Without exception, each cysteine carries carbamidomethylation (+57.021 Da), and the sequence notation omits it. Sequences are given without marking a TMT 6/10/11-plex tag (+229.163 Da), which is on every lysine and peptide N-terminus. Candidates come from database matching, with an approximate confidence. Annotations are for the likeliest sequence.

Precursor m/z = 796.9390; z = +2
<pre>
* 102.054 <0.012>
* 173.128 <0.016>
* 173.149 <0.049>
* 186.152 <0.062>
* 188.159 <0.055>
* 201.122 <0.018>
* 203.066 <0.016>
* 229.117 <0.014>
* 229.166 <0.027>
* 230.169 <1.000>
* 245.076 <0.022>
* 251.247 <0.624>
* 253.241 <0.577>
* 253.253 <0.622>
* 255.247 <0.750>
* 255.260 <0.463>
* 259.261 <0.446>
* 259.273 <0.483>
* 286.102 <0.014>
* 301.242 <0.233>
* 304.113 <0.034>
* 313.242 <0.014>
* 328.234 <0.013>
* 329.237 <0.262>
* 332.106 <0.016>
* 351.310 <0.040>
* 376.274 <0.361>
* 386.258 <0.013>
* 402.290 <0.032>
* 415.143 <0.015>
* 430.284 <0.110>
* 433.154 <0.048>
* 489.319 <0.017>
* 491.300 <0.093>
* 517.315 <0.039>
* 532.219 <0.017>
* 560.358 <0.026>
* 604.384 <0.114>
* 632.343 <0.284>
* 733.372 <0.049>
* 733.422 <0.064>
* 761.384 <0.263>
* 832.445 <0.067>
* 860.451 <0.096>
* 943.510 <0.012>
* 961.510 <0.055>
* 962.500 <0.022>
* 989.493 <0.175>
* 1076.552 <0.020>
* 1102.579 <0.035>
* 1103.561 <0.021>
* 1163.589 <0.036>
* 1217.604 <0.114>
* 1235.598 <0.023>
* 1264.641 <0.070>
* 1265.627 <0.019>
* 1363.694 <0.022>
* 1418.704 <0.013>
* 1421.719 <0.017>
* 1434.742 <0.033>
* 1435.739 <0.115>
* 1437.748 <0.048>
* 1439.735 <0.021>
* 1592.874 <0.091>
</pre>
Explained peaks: 102.054 is imm. E, 230.169 is tag ion, 286.102 is internal-TSD-H2O, 301.242 is a(1), 304.113 is internal-TSD, 329.237 is b(1), 332.106 is internal-SDE, 376.274 is y(1), 402.290 is a(2), 430.284 is b(2), 433.154 is internal-TSDE, 489.319 is a(3), 491.300 is y(2), 517.315 is b(3), 604.384 is y(3), 632.343 is b(4), 733.422 is y(4), 761.384 is b(5), 860.451 is b(6), 989.493 is b(7), 1076.552 is y(7), 1102.579 is b(8), 1163.589 is y(8), 1217.604 is b(9), 1264.641 is y(9), 1592.874 is precursor
Peptide call: VTSDEVELDK [99%]
Mods: only the fixed ones
Chemical formula: C63[13C]8H119N13[15N]2O25
Monoisotopic mass: 1591.8711 Da
Precursor mass error: -4.8 ppm
Matched intensity: 43%
Bond coverage: 9 of 9
Measured neutral mass: 1591.863 Da
Order not shown by the fragments: none

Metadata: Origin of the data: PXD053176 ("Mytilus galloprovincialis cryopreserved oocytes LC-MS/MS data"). Material from Mytilus galloprovincialis was analysed. Protein extraction, acetone precipitation, TCEP reduction, iodoacetamide alkylation, trypsin digestion, TMT10plex labelling, multiplexing and pre-fractionation into 8 fractions; LC-ESI-MS/MS on an LTQ Orbitrap Elite. Recorded for this sample: material: oocytes; multiplexed conditions: seawater control, DMSO 1.5 M, ethylene glycol 1.5 M, each cryoprotectant with flash freezing or monitored slow freezing; fraction: 1. Enzyme: trypsin. Mass spectrometer: LTQ Orbitrap Elite.